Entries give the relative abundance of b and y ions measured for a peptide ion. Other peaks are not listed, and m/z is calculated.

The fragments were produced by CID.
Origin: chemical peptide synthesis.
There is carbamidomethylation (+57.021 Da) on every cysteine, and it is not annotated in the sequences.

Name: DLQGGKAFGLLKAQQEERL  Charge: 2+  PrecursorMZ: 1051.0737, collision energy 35
414.1983 | 1 (b_4)
417.2456 | 8 (y_3)
471.2198 | 2 (b_5)
546.2882 | 3 (y_4)
599.3148 | 3 (b_6)
642.8671 | 2 (y_11++)
670.3519 | 9 (b_7)
674.3468 | 7 (y_5)
716.4014 | 1 (y_12++)
751.9199 | 2 (y_13++)
802.4053 | 12 (y_6)
815.9674 | 9 (y_14++)
817.4203 | 9 (b_8)
844.4781 | 7 (y_15++)
872.9888 | 4 (y_16++)
873.4424 | 73 (y_7)
874.4418 | 22 (b_9)
937.0181 | 13 (y_17++)
985.5264 | 28 (b_18++)
987.5258 | 6 (b_10)
993.5602 | 100 (y_18++)
1001.5374 | 34 (y_8)
1100.6099 | 8 (b_11)
1114.6215 | 27 (y_9)
1227.7056 | 8 (y_10)
1228.7048 | 15 (b_12)
1284.7271 | 39 (y_11)
1299.7419 | 5 (b_13)
1427.8005 | 5 (b_14)
1431.7954 | 31 (y_12)
1502.8325 | 31 (y_13)
1555.8591 | 2 (b_15)
1630.9275 | 2 (y_14)
1684.9017 | 5 (b_16)
1687.9490 | 2 (y_15)
1744.9705 | 4 (y_16)
1813.9443 | 3 (b_17)

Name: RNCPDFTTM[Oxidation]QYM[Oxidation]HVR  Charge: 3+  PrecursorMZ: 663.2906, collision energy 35
274.1874 | 15 (y_2)
411.2463 | 38 (y_3)
425.2054 | 15 (y_6++)
431.1820 | 15 (b_3)
446.1925 | 15 (b_7++)
498.7231 | 15 (y_7++)
549.2469 | 31 (y_8++)
558.2817 | 38 (y_4)
570.2341 | 15 (b_9++)
599.7708 | 23 (y_9++)
634.2634 | 23 (b_10++)
643.2617 | 100 (b_5)
673.3050 | 15 (y_10++)
715.7950 | 8 (b_11++)
721.3450 | 46 (y_5)
779.3448 | 8 (y_12++)
790.3301 | 46 (b_6)
849.4036 | 54 (y_6)
857.8422 | 23 (b_13++)
891.3777 | 38 (b_7)
907.3764 | 38 (b_14++)
992.4254 | 23 (b_8)
996.4390 | 23 (y_7)

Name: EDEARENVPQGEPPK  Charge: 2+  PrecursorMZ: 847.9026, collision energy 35
244.1656 | 2 (y_2)
341.2183 | 60 (y_3)
527.2824 | 5 (y_5)
601.2576 | 3 (b_5)
655.3409 | 1 (y_6)
661.3466 | 23 (y_12++)
677.7971 | 17 (b_12++)
725.8679 | 58 (y_13++)
730.3002 | 4 (b_6)
752.3937 | 53 (y_7)
774.8499 | 3 (b_14++)
783.3813 | 16 (y_14++)
943.4116 | 53 (b_8)
965.5051 | 4 (y_9)
1040.4644 | 2 (b_9)
1094.5476 | 3 (y_10)
1168.5229 | 9 (b_10)
1225.5443 | 6 (b_11)
1250.6488 | 1 (y_11)
1354.5869 | 100 (b_12)
1451.6398 | 1 (b_13)